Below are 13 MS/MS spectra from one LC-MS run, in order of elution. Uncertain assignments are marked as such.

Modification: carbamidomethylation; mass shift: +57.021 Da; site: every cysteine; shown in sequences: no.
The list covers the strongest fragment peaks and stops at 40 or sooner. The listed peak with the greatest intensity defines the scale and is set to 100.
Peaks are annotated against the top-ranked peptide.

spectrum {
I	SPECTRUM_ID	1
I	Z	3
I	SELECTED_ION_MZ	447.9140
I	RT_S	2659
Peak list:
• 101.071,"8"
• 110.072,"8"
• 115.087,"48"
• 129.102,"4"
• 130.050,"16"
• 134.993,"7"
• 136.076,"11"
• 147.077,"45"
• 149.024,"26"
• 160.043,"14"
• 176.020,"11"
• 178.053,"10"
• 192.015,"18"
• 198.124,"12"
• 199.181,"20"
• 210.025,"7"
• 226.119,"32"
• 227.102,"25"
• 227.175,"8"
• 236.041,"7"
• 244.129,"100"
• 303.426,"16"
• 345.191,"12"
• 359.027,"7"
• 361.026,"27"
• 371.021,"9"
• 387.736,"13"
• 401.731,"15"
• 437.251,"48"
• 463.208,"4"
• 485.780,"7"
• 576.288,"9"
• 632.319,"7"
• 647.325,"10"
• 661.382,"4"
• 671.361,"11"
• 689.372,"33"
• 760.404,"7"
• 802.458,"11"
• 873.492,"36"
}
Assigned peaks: 147.077 -> y1 +Q, 244.129 -> y2 +P, 227.175 -> b2 +IL, 689.372 -> b6, 345.191 -> b6^2, 802.458 -> b7 +I, 401.731 -> b7^2, 873.492 -> b8 +A, 437.251 -> b8^2, 485.780 -> b9^2 +P, 130.050 -> y1-NH3, 226.119 -> y2-H2O, 227.102 -> y2-NH3, 671.361 -> b6-H2O, 199.181 -> a2, 661.382 -> a6, 463.208 -> int(THSH), 101.071 -> imm Q, 110.072 -> imm H
Match: ILTHSHIAPQPQ
Match confidence: 99%
Formula: C60H96N18O17 | Bonds covered: 7 of 11 | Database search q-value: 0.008

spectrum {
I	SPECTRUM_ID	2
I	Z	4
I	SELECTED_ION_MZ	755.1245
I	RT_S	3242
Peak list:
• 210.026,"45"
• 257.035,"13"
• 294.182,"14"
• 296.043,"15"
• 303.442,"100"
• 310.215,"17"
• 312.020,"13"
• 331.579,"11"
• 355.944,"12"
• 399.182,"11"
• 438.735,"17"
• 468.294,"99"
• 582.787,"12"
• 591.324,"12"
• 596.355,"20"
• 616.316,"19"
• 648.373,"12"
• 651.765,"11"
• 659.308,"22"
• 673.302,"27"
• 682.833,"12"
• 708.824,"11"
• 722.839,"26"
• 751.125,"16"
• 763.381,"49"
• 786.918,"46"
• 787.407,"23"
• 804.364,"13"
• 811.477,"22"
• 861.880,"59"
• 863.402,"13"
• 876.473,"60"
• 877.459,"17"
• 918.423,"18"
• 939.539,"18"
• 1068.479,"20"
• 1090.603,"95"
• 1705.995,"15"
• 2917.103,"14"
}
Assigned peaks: 468.294 -> y4, 596.355 -> y5 +Q, 811.477 -> y7 +SK, 939.539 -> y9 +GA, 591.324 -> y13^2, 786.918 -> y16^2 +YDI, 673.302 -> b13^2, 722.839 -> b14^2 +V, 804.364 -> b15^2 +Y, 861.880 -> b16^2 +D, 918.423 -> b17^2 +I, 294.182 -> int(PPV)
Match: TDRIGASMMGSTHVYDIGGGAGASKQPPVR isolated at M+1
Match confidence: 90%
Formula: C126H206N40O42S2 | Bonds covered: 9 of 29 | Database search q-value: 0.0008

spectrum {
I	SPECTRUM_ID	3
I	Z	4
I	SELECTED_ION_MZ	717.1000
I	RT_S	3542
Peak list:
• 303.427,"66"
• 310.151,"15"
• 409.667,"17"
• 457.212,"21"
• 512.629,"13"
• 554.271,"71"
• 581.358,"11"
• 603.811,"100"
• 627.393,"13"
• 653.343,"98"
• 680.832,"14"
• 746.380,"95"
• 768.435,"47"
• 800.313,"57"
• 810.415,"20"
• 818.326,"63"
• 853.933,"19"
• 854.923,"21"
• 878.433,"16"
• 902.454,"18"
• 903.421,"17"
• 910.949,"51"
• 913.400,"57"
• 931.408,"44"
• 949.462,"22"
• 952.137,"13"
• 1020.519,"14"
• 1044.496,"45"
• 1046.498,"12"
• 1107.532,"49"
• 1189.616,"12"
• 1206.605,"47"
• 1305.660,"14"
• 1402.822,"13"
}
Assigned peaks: -
Match: unidentified

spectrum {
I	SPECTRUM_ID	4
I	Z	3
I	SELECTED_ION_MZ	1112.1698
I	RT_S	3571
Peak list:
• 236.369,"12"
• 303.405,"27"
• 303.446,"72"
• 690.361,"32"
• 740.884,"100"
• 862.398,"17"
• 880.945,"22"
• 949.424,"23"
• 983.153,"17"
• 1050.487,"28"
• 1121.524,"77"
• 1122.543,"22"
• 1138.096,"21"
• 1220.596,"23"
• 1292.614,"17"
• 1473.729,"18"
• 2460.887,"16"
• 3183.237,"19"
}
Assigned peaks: 690.361 -> y6, 862.398 -> y8 +GD, 949.424 -> y9 +S, 1050.487 -> y10 +T, 1121.524 -> y11 +A, 1220.596 -> y12 +V
Match: QREPAYNFMSAGNNSSSEAAVATSGDLPMSSR isolated at M+2
Match confidence: 45%
Competing matches: anything else, 55%

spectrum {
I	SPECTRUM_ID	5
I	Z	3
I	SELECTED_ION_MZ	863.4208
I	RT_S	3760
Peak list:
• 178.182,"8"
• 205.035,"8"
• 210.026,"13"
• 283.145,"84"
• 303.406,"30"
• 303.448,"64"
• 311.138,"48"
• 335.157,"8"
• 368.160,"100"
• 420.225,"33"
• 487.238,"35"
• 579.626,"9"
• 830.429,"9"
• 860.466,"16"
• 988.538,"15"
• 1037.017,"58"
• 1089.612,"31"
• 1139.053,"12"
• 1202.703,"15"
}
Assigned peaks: 420.225 -> y3 +CIK, 860.466 -> y7, 1089.612 -> y9 +TK, 1202.703 -> y10 +I, 830.429 -> y14^2, 1037.017 -> y18^2, 1139.053 -> y20^2 +GF, 311.138 -> b2 +YF, 368.160 -> b3 +G, 283.145 -> a2
Match: YFGFPSNDNDEVITKQNVVCIK isolated at M+1
Match confidence: 90%
Formula: C115H175N29O37S | Bonds covered: 8 of 21 | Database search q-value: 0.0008

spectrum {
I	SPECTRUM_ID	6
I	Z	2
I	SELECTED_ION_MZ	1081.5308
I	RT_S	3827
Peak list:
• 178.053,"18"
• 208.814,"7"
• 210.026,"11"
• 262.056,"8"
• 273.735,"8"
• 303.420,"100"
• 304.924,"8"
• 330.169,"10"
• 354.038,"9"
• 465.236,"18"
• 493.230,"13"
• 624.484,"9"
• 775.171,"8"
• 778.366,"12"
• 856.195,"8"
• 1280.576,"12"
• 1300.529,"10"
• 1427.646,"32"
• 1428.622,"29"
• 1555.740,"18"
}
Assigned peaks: 1280.576 -> y12, 1427.646 -> y13 +F, 1555.740 -> y14 +K, 778.366 -> y14^2, 330.169 -> b3 +ITD, 493.230 -> b4 +Y, 465.236 -> a4
Match: ITDYIKFDSGNLCMITGGR isolated at M+1
Match confidence: 90%
Formula: C93H149N25O30S2 | Bonds covered: 5 of 18 | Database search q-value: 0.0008

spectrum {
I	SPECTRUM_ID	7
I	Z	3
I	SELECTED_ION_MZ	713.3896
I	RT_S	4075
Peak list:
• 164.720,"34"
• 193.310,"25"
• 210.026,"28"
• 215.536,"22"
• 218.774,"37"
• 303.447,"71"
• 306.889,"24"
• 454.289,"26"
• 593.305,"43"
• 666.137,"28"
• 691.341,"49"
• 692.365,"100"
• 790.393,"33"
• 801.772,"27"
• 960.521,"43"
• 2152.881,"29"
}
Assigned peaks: 691.341 -> y6, 790.393 -> y7 +V, 960.521 -> y9 +GL, 593.305 -> b6, 692.365 -> b7 +V
Match: VHGAEVVPFLQGLVTNDVSR isolated at M+1
Match confidence: 90%
Formula: C95H153N27O29 | Bonds covered: 5 of 19 | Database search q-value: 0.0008

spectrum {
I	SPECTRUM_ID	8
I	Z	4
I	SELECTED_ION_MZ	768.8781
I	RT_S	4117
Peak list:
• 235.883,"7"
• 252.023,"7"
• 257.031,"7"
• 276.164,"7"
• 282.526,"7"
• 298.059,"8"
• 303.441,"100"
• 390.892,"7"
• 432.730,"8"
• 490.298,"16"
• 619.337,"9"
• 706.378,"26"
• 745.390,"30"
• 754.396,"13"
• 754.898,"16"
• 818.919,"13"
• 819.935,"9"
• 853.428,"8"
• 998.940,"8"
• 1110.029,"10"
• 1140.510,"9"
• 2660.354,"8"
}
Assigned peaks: 276.164 -> y2 +TR, 490.298 -> y4 +TL, 619.337 -> y5 +E, 706.378 -> y6 +S, 853.428 -> y7 +F, 1140.510 -> y10 +GDD, 754.396 -> b14^2, 745.390 -> b14-H2O^2, 818.919 -> b15-H2O^2, 754.898 -> b14^2 isotope
Match: ALSGSHQVRIEIESFFEGDDFSETLTR isolated at M+2
Match confidence: 90%
Formula: C134H204N36O47 | Bonds covered: 7 of 26 | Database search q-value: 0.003

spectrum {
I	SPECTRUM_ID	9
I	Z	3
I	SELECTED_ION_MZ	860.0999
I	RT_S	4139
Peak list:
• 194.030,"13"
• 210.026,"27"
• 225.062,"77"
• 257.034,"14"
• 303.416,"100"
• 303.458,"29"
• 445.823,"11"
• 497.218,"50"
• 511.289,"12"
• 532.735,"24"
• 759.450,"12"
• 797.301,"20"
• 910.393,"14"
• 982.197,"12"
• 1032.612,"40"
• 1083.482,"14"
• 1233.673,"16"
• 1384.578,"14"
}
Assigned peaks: 1032.612 -> y9, 1233.673 -> y11 +SN, 797.301 -> b8, 910.393 -> b9 +I, 497.218 -> b10-H2O^2, 532.735 -> b11-H2O^2
Match: EHADAASDITAYVSNPINAYLLTK isolated at M+1
Match confidence: 60%
Competing matches: anything else, 40%

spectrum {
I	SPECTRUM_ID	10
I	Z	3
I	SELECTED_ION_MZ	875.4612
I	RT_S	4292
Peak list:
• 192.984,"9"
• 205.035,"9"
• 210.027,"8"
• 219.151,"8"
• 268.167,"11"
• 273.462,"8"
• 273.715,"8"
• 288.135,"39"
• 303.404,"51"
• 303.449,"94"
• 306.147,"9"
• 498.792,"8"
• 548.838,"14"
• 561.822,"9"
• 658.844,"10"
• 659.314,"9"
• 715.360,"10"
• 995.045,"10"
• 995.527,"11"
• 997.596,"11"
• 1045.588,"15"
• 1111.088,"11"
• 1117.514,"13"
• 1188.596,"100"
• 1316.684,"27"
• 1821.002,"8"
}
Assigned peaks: 715.360 -> y6, 1188.596 -> y10, 1316.684 -> y11 +K, 658.844 -> y11^2, 995.045 -> y17^2, 306.147 -> b3 +ASF, 1111.088 -> b20^2, 288.135 -> b3-H2O
Match: ASFVETGFLEILKPQFTPSQPMR isolated at M+1
Match confidence: 90%
Formula: C121H187N29O34S | Bonds covered: 6 of 22 | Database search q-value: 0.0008

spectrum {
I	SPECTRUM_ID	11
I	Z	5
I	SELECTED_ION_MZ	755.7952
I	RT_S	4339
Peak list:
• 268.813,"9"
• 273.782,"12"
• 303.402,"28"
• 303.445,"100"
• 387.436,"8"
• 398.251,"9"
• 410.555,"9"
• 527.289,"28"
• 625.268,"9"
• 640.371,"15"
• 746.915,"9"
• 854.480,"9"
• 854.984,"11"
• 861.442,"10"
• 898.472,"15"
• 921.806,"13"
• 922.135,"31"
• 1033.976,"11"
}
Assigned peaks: 861.442 -> y7, 398.251 -> b3 +RIQ, 527.289 -> b4 +E, 640.371 -> b5 +L, 898.472 -> b8 +NSG, 854.480 -> b15^2, 854.984 -> b15^2 isotope
Match: RIQELNSGIGELRQLLSCAVCCQLLNDPYKPK isolated at M+2
Match confidence: 60%
Competing matches: anything else, 40%

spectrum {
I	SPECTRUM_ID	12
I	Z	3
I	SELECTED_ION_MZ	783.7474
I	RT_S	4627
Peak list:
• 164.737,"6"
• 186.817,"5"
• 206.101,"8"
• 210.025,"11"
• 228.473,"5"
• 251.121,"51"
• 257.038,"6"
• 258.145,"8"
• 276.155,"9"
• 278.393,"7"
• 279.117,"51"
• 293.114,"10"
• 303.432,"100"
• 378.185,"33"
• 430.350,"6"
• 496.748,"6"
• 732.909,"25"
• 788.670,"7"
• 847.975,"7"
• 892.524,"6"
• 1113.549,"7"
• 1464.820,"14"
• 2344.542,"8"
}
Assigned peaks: 276.155 -> y2 +EK, 892.524 -> y7, 1464.820 -> y13, 732.909 -> y13^2, 279.117 -> b2 +MF, 378.185 -> b3 +V, 258.145 -> y2-H2O, 251.121 -> a2, 293.114 -> int(YE)
Match: MFVLYETPAGYAIFKLLDEK isolated at M+1
Match confidence: 90%
Formula: C113H170N22O30S | Bonds covered: 5 of 19 | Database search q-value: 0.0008

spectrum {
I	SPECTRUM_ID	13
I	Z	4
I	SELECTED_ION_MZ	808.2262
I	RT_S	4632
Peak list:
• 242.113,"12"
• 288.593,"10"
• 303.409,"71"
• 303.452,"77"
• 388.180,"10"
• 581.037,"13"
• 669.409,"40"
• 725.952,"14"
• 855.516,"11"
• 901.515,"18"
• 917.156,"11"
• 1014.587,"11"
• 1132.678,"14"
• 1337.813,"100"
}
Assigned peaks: 901.515 -> y8, 1014.587 -> y9 +L, 1337.813 -> y12 +PLL, 669.409 -> y12^2, 725.952 -> y13^2 +I, 855.516 -> y16^2 +STA, 388.180 -> int(QSTA)
Match: AIAQLGWVQPTLIQSTAIPLLLEGKDVVVR isolated at M+1
Match confidence: 60%
Competing matches: anything else, 40%

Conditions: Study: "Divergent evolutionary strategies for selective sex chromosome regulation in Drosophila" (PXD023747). The sample under study is from Drosophila virilis. Sample details: treatment: FLAG pull-down of MSL2vir-FLAG; extract: anti-FLAG affinity purification, on-bead tryptic digest. The digesting enzyme was trypsin. Mass spectrometer Q Exactive HF, fragmentation HCD.